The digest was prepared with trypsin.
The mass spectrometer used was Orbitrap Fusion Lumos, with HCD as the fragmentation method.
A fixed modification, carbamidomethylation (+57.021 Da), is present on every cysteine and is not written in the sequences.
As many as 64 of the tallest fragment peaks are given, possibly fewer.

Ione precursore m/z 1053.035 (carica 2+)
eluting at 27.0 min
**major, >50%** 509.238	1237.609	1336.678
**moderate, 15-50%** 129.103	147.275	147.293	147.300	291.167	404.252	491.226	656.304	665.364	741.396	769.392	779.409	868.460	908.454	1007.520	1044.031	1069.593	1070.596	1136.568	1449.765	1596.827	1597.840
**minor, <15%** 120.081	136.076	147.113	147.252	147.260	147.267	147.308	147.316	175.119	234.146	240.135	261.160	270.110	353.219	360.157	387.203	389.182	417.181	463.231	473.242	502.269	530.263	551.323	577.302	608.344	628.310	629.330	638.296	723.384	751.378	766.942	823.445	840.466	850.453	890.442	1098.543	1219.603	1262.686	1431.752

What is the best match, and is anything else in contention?
(-17.03)-QKGPDFLVTEVENGGFLGSK, probability 0.99

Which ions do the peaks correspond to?
120.081: immonium F, 129.103: y1-H2O, 147.113: y1, 234.146: y2, 240.135: b2, 261.160: int FL, 270.110: int GPD, 291.167: y3, 360.157: int PDF, 404.252: y4, 417.181: int GPDF, 473.242: int PDFL, 491.226: b5-H2O, 509.238: b5, 551.323: y5, 608.344: y6, 628.310: a6, 638.296: b6-H2O, 656.304: b6, 665.364: y7, 741.396: a7, 751.378: b7-H2O, 769.392: b7, 779.409: y8, 840.466: a8, 850.453: b8-H2O, 868.460: b8, 890.442: y9-H2O, 908.454: y9, 1007.520: y10, 1044.031: precursor-H2O^2, 1098.543: b10, 1136.568: y11, 1219.603: y12-H2O, 1237.609: y12, 1336.678: y13, 1431.752: y14-H2O, 1449.765: y14, 1596.827: y15, 1597.840: y15 M+1

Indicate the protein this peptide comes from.
Pyruvate kinase (PKM, A0A0B8S031), residues 187 to 206.

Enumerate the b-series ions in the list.
b2, b5, b6, b7, b8 and b10.

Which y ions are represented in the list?
y1, y2, y3, y4, y5, y6, y7, y8, y9, y10, y11, y12, y13, y14 and y15.